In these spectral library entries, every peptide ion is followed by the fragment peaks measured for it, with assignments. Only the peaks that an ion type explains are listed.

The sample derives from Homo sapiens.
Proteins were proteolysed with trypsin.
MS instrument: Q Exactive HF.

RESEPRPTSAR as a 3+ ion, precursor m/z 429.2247
112.087 4 immonium R-NH3
157.108 2 y1-H2O
158.092 4 y1-NH3
175.119 13 y1
199.108 2 internal PT
254.161 7 internal PR
266.148 3 y5++
269.124 1 b2-NH3
286.149 3 b2
333.189 1 y3
345.188 2 a3
356.156 2 b3-NH3
373.183 5 b3
378.192 3 b6++
384.212 7 y7-NH3++
392.725 100 y7++
423.552 5 prec-NH3+++
434.237 3 y4
474.231 24 a4
484.214 3 b4-H2O
485.199 6 b4-NH3
500.764 3 y9++
502.226 38 b4
513.281 2 y5-H2O
514.262 2 y5-NH3
531.289 25 y5
556.777 2 y10-NH3++
565.287 6 y10++
610.330 2 internal PRPTSA
Match probability: 99%